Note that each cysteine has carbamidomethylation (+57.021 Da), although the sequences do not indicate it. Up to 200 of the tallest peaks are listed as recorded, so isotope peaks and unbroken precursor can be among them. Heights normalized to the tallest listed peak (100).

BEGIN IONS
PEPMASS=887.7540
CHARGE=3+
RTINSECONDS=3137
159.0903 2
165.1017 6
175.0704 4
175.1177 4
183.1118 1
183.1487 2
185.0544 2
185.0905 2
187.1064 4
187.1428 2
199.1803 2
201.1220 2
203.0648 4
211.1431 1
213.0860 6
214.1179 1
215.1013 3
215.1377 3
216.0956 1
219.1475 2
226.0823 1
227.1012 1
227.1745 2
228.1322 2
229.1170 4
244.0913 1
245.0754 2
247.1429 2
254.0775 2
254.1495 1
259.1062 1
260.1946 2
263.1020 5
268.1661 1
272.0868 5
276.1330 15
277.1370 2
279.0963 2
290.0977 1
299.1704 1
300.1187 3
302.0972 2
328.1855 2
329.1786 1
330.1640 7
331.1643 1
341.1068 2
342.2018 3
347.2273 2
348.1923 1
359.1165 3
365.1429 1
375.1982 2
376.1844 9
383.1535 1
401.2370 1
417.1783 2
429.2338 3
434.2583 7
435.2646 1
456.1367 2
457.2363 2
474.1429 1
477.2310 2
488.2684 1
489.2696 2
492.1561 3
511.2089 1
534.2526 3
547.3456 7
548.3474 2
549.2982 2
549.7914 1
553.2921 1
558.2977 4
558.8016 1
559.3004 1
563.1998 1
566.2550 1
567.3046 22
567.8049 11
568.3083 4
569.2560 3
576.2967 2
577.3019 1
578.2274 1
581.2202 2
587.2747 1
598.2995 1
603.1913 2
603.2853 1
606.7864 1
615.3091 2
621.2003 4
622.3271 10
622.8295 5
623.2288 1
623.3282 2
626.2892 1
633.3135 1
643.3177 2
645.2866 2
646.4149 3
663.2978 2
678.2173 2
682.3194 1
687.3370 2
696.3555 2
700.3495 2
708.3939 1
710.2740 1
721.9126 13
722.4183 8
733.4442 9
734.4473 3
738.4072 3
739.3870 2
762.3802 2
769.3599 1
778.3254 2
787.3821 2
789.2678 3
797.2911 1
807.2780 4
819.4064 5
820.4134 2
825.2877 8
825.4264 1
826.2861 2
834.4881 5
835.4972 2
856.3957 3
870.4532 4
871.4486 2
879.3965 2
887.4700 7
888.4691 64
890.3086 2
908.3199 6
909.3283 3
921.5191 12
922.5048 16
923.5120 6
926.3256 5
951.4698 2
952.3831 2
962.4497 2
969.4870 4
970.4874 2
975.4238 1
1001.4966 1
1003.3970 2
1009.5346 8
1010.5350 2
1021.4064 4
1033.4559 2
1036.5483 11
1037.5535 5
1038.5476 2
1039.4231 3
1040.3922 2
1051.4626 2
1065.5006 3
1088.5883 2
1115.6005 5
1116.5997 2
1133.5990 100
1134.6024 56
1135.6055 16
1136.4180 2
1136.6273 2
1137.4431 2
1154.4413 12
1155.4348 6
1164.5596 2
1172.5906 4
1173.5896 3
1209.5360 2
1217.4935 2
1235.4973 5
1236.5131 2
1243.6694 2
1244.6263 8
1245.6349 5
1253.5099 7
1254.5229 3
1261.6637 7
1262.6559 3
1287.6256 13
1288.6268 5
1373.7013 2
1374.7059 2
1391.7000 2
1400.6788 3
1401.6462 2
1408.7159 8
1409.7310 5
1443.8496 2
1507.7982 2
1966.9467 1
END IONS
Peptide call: DSSSDEGFTLDVFQPDSTSVLSSIK
Match probability: 0.99
Modified residues: none
Elemental formula: C114H177N27O46
Error: +2.3 ppm
Intensity explained: 60%
Precursor neutral mass: 2660.240 Da
Annotation: 260.1946 is y2+, 347.2273 is y3+, 434.2583 is y4+, 547.3456 is y5+, 646.4149 is y6+, 733.4442 is y7+, 834.4881 is y8+, 921.5191 is y9+, 1036.5483 is y10+, 1133.5990 is y11+, 567.3046 is y11++, 1261.6637 is y12+, 1408.7159 is y13+, 1507.7982 is y14+, 203.0648 is b2+, 290.0977 is b3+, 492.1561 is b5+, 621.2003 is b6+, 678.2173 is b7+, 825.2877 is b8+, 926.3256 is b9+, 1039.4231 is b10+, 1154.4413 is b11+, 1253.5099 is b12+, 1115.6005 is y11-H2O+, 558.2977 is y11-H2O++, 1244.6263 is y12-NH3+, 622.3271 is y12-H2O++, 1391.7000 is y13-NH3+, 696.3555 is y13-NH3++, 185.0544 is b2-H2O+, 272.0868 is b3-H2O+, 359.1165 is b4-H2O+, 474.1429 is b5-H2O+, 603.1913 is b6-H2O+, 807.2780 is b8-H2O+, 908.3199 is b9-H2O+, 1021.4064 is b10-H2O+, 1136.4180 is b11-H2O+, 1235.4973 is b12-H2O+, 175.0704 is a2+, 797.2911 is a8+, 183.1118 is internal LS-H2O, 185.0905 is internal PD-CO, 187.1064 is internal SV, 187.1428 is internal TL-CO, 201.1220 is internal LS, 213.0860 is internal PD, 215.1013 is internal DV, 215.1377 is internal TL, 219.1475 is internal VF-CO, 229.1170 is internal LD, 245.0754 is internal DE, 247.1429 is internal VF, 276.1330 is internal FQ, 300.1187 is internal PDS, 302.0972 is internal DEG, 328.1855 is internal LDV, 330.1640 is internal TLD, 375.1982 is internal VFQ, 401.2370 is internal TSVL, 429.2338 is internal TLDV, 477.2310 is internal FTLD, 277.1370 is internal FQ isotope, 331.1643 is internal TLD isotope, 435.2646 is y4+ isotope, 548.3474 is y5+ isotope, 558.8016 is y11-H2O++ isotope, 559.3004 is y11-H2O++ 2nd isotope, 567.8049 is y11++ isotope, 568.3083 is y11++ 2nd isotope, 622.8295 is y12-H2O++ isotope, 623.3282 is y12-H2O++ 2nd isotope, 734.4473 is y7+ isotope, 826.2861 is b8+ isotope, 835.4972 is y8+ isotope, 909.3283 is b9-H2O+ isotope, 1037.5535 is y10+ isotope, 1038.5476 is y10+ 2nd isotope, 1116.5997 is y11-H2O+ isotope, 1134.6024 is y11+ isotope, 1135.6055 is y11+ 2nd isotope, 1155.4348 is b11+ isotope, 1245.6349 is y12-NH3+ isotope, 1254.5229 is b12+ isotope, 1409.7310 is y13+ isotope

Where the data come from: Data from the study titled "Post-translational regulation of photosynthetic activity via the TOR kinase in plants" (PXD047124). Sample organism: Nicotiana benthamiana. Recorded for this sample: material: leaf; treatment: biotin labelling; time: 30 min; extract: streptavidin enrichment of biotinylated proteins. The protease here was trypsin. For these measurements the instrument was Q Exactive and fragmentation was done by HCD.